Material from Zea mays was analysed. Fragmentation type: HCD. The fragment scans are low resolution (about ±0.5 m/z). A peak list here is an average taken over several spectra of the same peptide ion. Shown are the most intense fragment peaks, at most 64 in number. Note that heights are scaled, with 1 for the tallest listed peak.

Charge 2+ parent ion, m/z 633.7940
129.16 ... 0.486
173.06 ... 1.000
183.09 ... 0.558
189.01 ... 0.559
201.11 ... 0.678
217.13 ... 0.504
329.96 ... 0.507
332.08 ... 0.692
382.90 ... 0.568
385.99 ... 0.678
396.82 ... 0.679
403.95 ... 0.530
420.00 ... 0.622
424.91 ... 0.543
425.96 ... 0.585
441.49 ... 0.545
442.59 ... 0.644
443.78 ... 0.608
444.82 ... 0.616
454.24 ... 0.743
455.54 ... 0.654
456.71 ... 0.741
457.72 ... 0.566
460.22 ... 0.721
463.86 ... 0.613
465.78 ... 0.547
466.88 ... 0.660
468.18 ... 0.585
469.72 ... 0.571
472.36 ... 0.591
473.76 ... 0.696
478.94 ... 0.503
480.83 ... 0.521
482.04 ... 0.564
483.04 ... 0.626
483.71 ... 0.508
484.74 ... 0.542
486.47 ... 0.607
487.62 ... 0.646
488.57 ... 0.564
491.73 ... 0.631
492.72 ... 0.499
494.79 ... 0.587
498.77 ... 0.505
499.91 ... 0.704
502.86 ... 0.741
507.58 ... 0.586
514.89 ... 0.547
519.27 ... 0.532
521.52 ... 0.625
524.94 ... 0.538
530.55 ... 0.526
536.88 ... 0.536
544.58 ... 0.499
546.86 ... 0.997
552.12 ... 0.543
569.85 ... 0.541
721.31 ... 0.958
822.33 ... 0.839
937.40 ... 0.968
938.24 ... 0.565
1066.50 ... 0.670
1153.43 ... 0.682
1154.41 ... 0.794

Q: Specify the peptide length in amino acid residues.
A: Number of residues: 12.

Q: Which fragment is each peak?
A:
173.06 → a2
183.09 → b2-H2O
201.11 → b2
332.08 → y3
460.22 → y4
721.31 → y7
822.33 → y8
937.40 → y9
938.24 → y9 isotope
1066.50 → y10
1153.43 → y11

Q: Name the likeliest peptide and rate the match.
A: ISEDTSSSQNAK - 99%

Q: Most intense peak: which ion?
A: The identity of the m/z 173.06 peak is a2: the first 2 residues (IS), charge 1+, minus CO.